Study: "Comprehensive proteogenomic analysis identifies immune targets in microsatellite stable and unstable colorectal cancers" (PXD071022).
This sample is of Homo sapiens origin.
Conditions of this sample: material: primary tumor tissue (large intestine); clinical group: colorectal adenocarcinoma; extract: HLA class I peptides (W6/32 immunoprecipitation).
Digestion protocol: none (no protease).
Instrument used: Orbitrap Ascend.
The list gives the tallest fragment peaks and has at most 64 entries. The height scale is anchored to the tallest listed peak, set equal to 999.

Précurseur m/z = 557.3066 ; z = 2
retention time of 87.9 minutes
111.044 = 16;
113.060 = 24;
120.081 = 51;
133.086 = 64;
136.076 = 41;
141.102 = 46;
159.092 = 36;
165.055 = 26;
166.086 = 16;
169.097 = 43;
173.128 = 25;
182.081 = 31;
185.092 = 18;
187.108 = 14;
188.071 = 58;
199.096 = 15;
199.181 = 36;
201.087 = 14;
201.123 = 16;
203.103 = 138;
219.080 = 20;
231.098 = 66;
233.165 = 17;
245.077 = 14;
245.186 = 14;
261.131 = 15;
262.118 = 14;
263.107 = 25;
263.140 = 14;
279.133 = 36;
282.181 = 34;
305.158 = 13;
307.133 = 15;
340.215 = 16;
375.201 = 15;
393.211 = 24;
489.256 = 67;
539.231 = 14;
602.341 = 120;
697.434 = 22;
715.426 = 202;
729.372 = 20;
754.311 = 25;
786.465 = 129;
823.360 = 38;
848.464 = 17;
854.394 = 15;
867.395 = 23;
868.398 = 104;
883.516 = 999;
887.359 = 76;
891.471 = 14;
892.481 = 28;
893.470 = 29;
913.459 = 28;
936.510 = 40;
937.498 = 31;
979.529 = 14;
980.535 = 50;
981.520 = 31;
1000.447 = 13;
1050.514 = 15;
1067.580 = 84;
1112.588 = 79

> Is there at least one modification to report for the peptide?
No, none to report.

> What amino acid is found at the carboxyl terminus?
Tryptophan, symbol W.

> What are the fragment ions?
489.256 y3; 602.341 y4; 715.426 y5; 786.465 y6; 883.516 y7; 231.098 b2; 203.103 a2; 141.102 internal PA-CO; 169.097 internal PA; 282.181 internal PAL; 159.092 W immonium

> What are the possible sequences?
* TEPALLQRW (prob. 0.99)

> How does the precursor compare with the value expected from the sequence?
The calculated m/z comes out at 557.3062, for an error of +0.7 ppm.

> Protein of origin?
Dedicator of cytokinesis protein 6 (DOCK6, Q96HP0), residues 1264 to 1272.

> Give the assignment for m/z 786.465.
The peak at m/z 786.465 comes from y6, that is, the last 6 residues (ALLQRW), charge 1+.

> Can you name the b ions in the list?
b2.